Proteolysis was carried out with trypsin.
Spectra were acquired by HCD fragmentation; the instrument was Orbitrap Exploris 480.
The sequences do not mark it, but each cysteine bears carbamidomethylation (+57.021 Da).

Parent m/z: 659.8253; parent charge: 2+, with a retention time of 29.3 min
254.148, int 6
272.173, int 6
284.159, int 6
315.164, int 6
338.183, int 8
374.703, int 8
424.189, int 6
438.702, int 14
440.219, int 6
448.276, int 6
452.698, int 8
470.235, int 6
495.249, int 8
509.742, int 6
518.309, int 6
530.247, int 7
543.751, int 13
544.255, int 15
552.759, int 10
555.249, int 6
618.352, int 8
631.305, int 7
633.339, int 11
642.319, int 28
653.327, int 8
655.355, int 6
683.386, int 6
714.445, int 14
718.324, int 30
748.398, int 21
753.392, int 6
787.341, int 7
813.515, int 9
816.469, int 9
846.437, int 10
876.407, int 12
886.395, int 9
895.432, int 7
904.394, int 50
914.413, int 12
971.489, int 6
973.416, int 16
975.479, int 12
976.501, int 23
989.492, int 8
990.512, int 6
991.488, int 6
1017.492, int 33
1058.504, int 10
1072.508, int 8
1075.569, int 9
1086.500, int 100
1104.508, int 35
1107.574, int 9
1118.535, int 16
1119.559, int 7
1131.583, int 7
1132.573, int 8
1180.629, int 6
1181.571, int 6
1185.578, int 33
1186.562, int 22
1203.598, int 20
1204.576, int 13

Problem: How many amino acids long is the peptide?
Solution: Residues: 12.

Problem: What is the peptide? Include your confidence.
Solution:
#1 TASTHGYWLSVP (very high, 98%)

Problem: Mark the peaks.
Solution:
b10-18	1086.500
b8	904.394
b10	1104.508
b9	1017.492
b11-18	1185.578
b7	718.324
b11	1203.598
b10-18^2+ isotope	544.255
b10-18^2+	543.751
b10^2+	552.759
b8-18	886.395
b8^2+	452.698
y3-18	284.159
b6	555.249

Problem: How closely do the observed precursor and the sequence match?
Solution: Calculated m/z: 659.8250; error: +0.5 ppm.

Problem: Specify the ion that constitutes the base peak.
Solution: The peak at m/z 1086.500 is assigned to b10-18, which represents the first 10 residues (TASTHGYWLS), charge 1+ after loss of water.

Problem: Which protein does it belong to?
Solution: Iron ABC transporter (MXAN_6081, Q1CZF7), residues 140 to 151.

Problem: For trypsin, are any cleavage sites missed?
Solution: No missed sites.